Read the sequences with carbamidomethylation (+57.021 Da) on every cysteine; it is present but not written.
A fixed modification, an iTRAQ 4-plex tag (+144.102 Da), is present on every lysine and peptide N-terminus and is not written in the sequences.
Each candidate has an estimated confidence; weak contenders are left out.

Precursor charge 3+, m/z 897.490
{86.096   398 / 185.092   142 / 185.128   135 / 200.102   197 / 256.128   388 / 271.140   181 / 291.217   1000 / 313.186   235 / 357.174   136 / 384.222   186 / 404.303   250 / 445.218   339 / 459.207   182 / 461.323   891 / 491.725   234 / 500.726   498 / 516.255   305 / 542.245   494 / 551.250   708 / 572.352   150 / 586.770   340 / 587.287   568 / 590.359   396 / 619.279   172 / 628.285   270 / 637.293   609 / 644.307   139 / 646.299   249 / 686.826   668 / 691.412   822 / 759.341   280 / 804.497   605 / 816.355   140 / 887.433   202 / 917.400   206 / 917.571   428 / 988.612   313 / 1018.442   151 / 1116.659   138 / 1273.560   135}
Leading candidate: ANDAAGDGTTTATVLAQAIITEGLK [99%]
Modified residues: only the fixed ones; Formula: C109[13C]6H196N30[15N]2O41; Monoisotopic mass: 2689.4378 Da; Matched intensity: 62%; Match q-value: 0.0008; Stretches of unproven order: A1-D3, T11-A16
Peak identities: 291.217 (y1), 404.303 (y2), 461.323 (y3), 590.359 (y4), 691.412 (y5), 804.497 (y6), 917.571 (y7), 988.612 (y8), 1116.659 (y9), 445.218 (b3), 516.255 (b4), 587.287 (b5), 644.307 (b6), 759.341 (b7), 816.355 (b8), 917.400 (b9), 1018.442 (b10), 572.352 (y4-H2O), 1273.560 (b13-H2O), 185.128 (int LA), 200.102 (int AQ), 271.140 (int AQA), 313.186 (int LAQ), 384.222 (int LAQA), 86.096 (L/I immonium)

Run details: Enzymatic digestion was performed using trypsin.